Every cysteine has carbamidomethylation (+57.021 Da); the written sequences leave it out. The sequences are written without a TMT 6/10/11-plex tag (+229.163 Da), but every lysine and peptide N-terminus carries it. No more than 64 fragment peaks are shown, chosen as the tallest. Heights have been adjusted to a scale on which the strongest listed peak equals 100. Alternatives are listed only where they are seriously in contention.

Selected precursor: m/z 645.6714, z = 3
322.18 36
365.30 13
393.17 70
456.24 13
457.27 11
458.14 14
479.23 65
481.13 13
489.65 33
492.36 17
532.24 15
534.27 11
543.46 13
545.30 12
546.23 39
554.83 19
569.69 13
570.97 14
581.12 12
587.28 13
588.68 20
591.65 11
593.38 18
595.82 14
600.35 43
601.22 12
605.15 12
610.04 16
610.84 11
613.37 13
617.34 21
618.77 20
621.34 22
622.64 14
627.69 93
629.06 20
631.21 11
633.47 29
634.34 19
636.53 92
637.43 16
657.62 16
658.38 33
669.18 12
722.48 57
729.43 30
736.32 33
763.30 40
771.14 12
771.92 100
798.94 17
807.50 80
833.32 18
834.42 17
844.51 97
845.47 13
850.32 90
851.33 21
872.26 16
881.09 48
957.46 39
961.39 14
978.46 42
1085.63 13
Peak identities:
322.18 y2
393.17 y3
479.23 b7++
489.65 y8++
492.36 y4
534.27 b8-H2O++
543.46 b8++
545.30 b3
546.23 y9++
600.35 b9++
621.34 y5
658.38 b4
722.48 b11++
729.43 b5
736.32 y6
771.92 b12++
807.50 b13++
833.32 y7-NH3
844.51 b6
845.47 b6 M+1
850.32 y7
851.33 y7 M+1
881.09 b14++
957.46 b7
961.39 y8-NH3
978.46 y8
1085.63 b8
Best hit: EVSLADLQNDEVAFR [0.99]
Theoretical neutral mass: 1933.9948 Da | Error: -1.3 ppm | Bonds covered: 12 of 14 | Observed mass: 1933.992 Da | Specificity: one end was not made by the enzyme

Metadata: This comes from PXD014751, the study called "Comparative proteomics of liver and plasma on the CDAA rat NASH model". The sample material stems from Rattus norvegicus. Experimental condition: strain: Han Wistar (RjHan:WI); time: 12 weeks on diet; diet: CDAA and CSAA animals mixed in one TMT plex. Proteolysis was carried out with trypsin. Acquisition: CID on Orbitrap Fusion Lumos. MS2 resolution: low (0.5 m/z tolerance).